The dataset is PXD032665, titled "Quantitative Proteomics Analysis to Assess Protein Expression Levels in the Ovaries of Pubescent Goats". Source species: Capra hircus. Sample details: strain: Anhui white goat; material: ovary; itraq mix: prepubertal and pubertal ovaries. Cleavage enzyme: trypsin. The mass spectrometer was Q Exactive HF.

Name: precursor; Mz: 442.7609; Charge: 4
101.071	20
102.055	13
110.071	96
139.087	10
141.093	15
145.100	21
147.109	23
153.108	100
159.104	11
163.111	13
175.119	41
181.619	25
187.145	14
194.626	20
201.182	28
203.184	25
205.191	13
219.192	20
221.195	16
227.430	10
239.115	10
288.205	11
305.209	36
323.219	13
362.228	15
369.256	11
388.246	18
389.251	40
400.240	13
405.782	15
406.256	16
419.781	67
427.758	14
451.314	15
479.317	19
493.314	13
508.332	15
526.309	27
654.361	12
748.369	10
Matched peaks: 101.071: imm. Q, 102.055: imm. E, 110.071: imm. H, 175.119: y1, 288.205: y2, 305.209: cleaved tag, 389.251: y3, 406.256: b1, 419.781: b2++, 493.314: b3++, 526.309: y4, 654.361: y5
Proposed sequence: (itraq8)-TK(itraq8)FEQHTIR, very high, 99%
Mods: an iTRAQ 8-plex tag on the N-terminus and an iTRAQ 8-plex tag on K2; Molecular formula: C65[13C]14H130N22[15N]2O21; Calculated mass: 1767.0253 Da; Precursor error: -6.1 ppm; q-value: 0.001; Taxon: Capra hircus; Residues the ladder does not order: none